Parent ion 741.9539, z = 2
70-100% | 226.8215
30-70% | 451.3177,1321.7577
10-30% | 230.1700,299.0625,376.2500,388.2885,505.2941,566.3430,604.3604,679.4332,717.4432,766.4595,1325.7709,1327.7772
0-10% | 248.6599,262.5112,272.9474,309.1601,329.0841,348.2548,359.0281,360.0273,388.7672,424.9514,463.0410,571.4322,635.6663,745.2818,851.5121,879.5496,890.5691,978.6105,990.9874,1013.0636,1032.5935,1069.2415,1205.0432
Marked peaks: 451.3177 is y1 +K(tmtpro); 566.3430 is y2 +D; 679.4332 is y3 +I; 766.4595 is y4 +S; 879.5496 is y5 +I; 978.6105 is y6 +V; 376.2500 is b1 +(tmtpro)-A; 505.2941 is b2 +E; 604.3604 is b3 +V; 717.4432 is b4 +I; 1032.5935 is b7 +SID; 348.2548 is a1
Candidates, best first:
1) (tmtpro)-AEVISIDK(tmtpro): 99%
Modifications: a TMTpro tag on the N-terminus and a TMTpro tag on K8
Molecular formula: C54[13C]14H117N11[15N]4O20
Calculated monoisotopic mass: 1481.8950 Da
Explained intensity: 30%
Bonds covered: 7 of 7
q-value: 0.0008
Protein's organism: Bdellovibrio bacteriovorus
Order not shown by the fragments: none

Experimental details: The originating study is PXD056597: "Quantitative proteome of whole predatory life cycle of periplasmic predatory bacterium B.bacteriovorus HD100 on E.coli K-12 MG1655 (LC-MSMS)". Sample species: Bdellovibrio bacteriovorus HD100. The proteins were cleaved with trypsin. Instrument for these spectra: Orbitrap Fusion Lumos.